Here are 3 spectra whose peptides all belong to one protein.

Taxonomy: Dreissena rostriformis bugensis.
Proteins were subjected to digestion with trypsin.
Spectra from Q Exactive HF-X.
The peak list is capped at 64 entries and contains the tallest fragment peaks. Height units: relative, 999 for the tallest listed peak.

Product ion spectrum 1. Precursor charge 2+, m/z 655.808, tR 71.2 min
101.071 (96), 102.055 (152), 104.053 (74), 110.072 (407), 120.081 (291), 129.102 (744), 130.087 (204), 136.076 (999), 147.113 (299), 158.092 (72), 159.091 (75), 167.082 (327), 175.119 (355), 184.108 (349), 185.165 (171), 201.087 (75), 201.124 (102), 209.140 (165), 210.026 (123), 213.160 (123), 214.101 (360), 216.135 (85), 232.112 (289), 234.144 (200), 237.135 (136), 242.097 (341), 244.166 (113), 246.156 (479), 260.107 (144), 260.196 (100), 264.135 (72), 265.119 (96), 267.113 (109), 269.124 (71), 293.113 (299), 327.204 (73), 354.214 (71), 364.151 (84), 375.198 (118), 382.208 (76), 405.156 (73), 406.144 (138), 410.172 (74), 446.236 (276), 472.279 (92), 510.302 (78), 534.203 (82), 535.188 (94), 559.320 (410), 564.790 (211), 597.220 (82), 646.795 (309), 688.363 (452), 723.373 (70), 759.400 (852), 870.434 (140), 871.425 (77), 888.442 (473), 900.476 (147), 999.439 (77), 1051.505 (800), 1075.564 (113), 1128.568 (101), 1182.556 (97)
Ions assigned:
175.12: y1
246.16: y2
375.20: y3
446.24: y4
559.32: y5
688.36: y6
759.40: y7
888.44: y8
1051.51: y9
1182.56: y10
260.11: b2
158.09: y1-NH3
870.43: y8-H2O
242.10: b2-H2O
405.16: b3-H2O
406.14: b3-NH3
534.20: b4-H2O
535.19: b4-NH3
101.07: a1
232.11: a2
646.80: p-H2O^2
201.09: int(EA)
265.12: int(YE-CO)
293.11: int(YE)
364.15: int(YEA)
102.06: imm. E
104.05: imm. M
136.08: imm. Y
Candidate: QMYEAELAEAR (0.99)

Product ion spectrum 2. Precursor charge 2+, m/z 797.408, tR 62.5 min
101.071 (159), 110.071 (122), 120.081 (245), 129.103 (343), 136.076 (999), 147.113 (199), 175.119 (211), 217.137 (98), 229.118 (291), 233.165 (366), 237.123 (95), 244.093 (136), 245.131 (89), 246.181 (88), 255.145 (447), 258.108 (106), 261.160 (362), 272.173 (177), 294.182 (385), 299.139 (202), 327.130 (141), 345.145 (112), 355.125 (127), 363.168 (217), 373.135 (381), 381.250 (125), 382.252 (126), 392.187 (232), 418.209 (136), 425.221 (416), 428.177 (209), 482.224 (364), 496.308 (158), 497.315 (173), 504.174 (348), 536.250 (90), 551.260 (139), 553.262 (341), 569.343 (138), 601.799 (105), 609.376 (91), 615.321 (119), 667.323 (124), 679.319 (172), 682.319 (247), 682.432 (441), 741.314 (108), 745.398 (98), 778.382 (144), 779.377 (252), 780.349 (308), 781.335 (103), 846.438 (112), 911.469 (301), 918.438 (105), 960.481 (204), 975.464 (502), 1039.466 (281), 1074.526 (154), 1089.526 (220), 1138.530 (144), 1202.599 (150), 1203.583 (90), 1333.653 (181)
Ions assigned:
147.11: y1
745.40: y7
846.44: y8
960.48: y9
1089.53: y10
1202.60: y11
601.80: y11^2
1333.65: y12
667.32: y12^2
261.16: b2
129.10: y1-H2O
918.44: b8-H2O
233.17: a2
120.08: imm. F
Candidate: FIMLENTSSGPNRK (0.99)

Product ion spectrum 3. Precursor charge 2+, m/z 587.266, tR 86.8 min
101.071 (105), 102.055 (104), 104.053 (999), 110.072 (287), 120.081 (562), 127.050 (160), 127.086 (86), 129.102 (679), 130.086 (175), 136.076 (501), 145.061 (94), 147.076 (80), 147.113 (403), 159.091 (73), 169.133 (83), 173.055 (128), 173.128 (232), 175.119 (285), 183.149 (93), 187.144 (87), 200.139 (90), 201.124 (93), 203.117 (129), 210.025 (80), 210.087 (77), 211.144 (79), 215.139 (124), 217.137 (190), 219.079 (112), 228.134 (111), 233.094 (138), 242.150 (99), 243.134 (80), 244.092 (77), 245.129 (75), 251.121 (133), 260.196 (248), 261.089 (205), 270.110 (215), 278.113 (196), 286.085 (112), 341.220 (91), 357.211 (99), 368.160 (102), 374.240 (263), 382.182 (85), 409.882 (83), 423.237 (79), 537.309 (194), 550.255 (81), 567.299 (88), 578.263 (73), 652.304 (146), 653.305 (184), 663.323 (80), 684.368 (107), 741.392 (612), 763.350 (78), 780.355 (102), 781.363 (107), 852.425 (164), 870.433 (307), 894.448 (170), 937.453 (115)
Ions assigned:
147.11: y1
260.20: y2
374.24: y3
537.31: y4
684.37: y5
741.39: y6
870.43: y7
173.06: b2
129.10: y1-H2O
130.09: y1-NH3
357.21: y3-NH3
852.43: y7-H2O
286.09: b3-H2O
145.06: a2
578.26: p-H2O^2
200.14: int(NL-CO)
228.13: int(NL)
233.09: int(ME-CO)
261.09: int(ME)
278.11: int(YN)
368.16: int(GFY)
102.06: imm. E
104.05: imm. M
120.08: imm. F
136.08: imm. Y
Candidate: GDMEGFYNLK (0.99)

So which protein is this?
Intermediate filament protein (DPMN_150080, A0A9D4FH12, Dreissena polymorpha).

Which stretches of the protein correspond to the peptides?
QMYEAELAEAR (154-164), GDMEGFYNLK (333-342), FIMLENTSSGPNRK (528-541).

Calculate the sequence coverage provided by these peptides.
Out of 627 residues, 35; that is 6%.